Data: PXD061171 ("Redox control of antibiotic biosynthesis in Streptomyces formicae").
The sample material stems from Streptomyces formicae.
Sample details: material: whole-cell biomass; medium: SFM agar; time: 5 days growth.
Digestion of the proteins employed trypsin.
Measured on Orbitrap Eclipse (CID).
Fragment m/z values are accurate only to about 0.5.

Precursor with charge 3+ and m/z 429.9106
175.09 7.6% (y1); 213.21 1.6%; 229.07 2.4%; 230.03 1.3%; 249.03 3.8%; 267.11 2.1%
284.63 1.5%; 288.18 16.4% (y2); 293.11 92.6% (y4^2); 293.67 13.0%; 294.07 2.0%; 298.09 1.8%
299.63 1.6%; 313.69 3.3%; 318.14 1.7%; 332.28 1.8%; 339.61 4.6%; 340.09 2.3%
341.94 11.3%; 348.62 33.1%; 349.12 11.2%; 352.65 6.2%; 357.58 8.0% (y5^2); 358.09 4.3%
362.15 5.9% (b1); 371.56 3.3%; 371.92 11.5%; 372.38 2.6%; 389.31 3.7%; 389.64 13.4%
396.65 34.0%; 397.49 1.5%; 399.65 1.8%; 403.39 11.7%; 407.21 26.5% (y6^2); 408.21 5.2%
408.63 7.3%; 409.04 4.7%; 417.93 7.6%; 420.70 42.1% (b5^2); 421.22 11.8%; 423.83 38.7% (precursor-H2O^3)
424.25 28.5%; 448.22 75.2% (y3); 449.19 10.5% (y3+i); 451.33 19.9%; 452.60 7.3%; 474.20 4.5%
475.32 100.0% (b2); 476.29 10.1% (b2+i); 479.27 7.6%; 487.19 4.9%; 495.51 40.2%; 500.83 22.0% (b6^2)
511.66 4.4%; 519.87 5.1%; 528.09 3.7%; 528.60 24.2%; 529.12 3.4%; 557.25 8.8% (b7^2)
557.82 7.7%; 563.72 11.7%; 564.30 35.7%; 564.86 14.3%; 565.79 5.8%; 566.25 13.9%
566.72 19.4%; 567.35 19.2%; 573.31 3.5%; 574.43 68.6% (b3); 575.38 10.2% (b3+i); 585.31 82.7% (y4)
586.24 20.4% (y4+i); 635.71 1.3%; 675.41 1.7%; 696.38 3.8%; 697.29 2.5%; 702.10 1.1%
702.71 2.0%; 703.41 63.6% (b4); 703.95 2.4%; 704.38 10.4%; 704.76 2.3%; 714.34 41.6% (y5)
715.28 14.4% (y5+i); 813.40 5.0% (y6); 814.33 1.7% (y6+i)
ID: (tmtpro)-GLVEHC(cam)LR
Probability correct: 99%
PTMs: a TMTpro tag on the N-terminus and carbamidomethylation on C6
Error: +0.8 ppm
Explained intensity: 59%
Backbone bonds with an ion: 7 of 7
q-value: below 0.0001
Protein's organism: Streptomyces formicae
Measured neutral mass: 1286.710 Da
Order not fixed by the main ion series: none